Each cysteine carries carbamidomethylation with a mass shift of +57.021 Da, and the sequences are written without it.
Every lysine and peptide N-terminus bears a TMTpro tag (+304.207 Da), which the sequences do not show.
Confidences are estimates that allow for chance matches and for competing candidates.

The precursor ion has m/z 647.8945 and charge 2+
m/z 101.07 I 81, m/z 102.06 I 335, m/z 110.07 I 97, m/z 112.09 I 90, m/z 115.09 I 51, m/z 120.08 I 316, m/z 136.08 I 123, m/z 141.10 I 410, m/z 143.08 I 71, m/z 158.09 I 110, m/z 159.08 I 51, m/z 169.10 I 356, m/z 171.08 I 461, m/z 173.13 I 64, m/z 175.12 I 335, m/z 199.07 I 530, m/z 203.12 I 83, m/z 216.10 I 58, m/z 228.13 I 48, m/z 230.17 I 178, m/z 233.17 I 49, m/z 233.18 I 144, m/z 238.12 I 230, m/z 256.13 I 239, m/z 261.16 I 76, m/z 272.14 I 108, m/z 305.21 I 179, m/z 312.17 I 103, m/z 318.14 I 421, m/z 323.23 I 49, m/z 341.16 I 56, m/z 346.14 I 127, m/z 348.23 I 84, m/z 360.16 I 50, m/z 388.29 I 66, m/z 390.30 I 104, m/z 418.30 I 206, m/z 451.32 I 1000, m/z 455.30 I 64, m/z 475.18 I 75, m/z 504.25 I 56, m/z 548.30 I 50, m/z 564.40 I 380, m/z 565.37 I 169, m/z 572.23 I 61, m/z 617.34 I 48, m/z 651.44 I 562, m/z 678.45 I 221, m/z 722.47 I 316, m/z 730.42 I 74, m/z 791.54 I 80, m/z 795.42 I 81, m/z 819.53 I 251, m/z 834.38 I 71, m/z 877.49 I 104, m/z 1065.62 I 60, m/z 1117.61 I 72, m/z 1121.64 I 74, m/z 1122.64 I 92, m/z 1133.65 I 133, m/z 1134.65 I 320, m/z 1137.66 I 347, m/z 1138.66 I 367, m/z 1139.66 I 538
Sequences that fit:
#1 LFLLSQNR [99%]
Monoisotopic mass: 1293.7730 Da | Precursor mass error: +1.1 ppm | Backbone bonds with an ion: 5 of 7 | From protein: 26S proteasome non-ATPase regulatory subunit 8 (PSMD8, P48556) | Protein positions: 197-204 | Protein's organism: Homo sapiens | Measured neutral mass: 1293.774 Da | Specificity: one end was not made by the enzyme
Peak assignments: y1 at 175.12 | F immonium at 120.08 | b3 at 678.45 | b1 at 418.30 | whole tag at 305.21 | b2 at 565.37 | y1-NH3 at 158.09 | y2-NH3 at 272.14 | y7 at 877.49 | a1 at 390.30 | R-NH3 immonium at 112.09 | Q immonium at 101.07 | b4 at 791.54 | y6 at 730.42 | y4 at 504.25 | y5 at 617.34

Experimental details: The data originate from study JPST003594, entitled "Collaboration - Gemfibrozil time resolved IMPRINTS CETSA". Organism(s): Homo sapiens. The sample: strain: PC3; fraction: 5. The digest was prepared with trypsin. The instrument was Q Exactive, and the fragmentation method was HCD.